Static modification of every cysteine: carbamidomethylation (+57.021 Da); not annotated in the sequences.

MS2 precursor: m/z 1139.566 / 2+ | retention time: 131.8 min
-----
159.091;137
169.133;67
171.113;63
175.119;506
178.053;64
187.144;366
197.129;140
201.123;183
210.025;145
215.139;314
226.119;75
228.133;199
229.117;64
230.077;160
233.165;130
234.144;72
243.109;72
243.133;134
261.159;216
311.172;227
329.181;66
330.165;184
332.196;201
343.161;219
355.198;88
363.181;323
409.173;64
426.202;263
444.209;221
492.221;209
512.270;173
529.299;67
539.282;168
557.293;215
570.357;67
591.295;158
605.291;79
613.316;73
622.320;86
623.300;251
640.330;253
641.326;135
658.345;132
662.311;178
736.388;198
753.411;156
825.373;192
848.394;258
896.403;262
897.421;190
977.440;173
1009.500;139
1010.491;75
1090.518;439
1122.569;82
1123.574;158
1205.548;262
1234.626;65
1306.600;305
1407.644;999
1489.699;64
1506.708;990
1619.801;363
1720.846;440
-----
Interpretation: TLDNLTIVTTDLEQEVEGMR isolated at M+1
Match probability: 90%
Elemental formula: C95H161N25O37S; Calculated monoisotopic mass: 2276.1206 Da; Matched intensity: 71%; Measured neutral mass: 2277.117 Da (M+1 peak)
What each peak is:
- 1407.644: y12
- 1506.708: y13
- 175.119: y1
- 1720.846: y15
- 1090.518: y9
- 187.144: a2
- 1619.801: y14
- 363.181: y3
- 215.139: b2
- 1306.600: y11
- 426.202: b4-H2O
- 1205.548: y10
- 848.394: y7
- 640.330: b6-H2O
- 311.172: internal NLT-H2O
- 444.209: b4
- 343.161: internal LDN
- 557.293: b5
- 492.221: y4
- 228.133: internal NL
- 330.165: b3
- 201.123: internal VT
- 977.440: y8
- 539.282: b5-H2O
- 230.077: internal DN
- 591.295: y5
- 753.411: b7-H2O
- 197.129: b2-H2O
- 243.133: internal LE
- 658.345: b6
- 529.299: a5
- 329.181: internal NLT
- 229.117: internal LD
- 1489.699: y13-NH3

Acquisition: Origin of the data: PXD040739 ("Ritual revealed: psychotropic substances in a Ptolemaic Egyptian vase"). Protein digestion was performed with trypsin. Measured on Q Exactive Plus (HCD).